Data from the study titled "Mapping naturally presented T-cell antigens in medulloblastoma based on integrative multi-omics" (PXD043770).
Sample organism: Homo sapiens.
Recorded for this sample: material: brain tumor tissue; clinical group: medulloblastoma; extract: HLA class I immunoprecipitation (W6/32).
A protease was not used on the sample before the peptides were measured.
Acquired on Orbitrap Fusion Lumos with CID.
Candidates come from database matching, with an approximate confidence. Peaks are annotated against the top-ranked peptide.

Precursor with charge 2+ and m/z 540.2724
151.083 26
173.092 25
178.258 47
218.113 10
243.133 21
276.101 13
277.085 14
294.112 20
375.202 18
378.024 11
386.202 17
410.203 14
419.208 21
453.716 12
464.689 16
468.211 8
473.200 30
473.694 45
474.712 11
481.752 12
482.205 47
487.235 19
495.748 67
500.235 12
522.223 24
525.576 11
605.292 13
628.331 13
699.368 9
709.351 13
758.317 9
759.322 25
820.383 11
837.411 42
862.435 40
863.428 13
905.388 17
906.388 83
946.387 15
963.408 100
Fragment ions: y2 +QA (218.113) | y6 (709.351) | y7 +Q (837.411) | y7++ (419.208) | b2 +LE (243.133) | b4 +QE (500.235) | b5 +K (628.331) | b6 +A (699.368) | b7 +Y (862.435) | b8++ +Q (495.748) | y7-NH3 (820.383) | y7-H2O++ (410.203) | b8-NH3++ (487.235) | internal QEK (386.202)
Putative IDs:
#1 LEQEKAYQA (0.99)
Theoretical neutral mass: 1078.5295 Da
Cleavages seen: 7 of 8
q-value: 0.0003
Species: Homo sapiens
Precursor neutral mass: 1078.530 Da
Residues the ladder does not order: L1-E2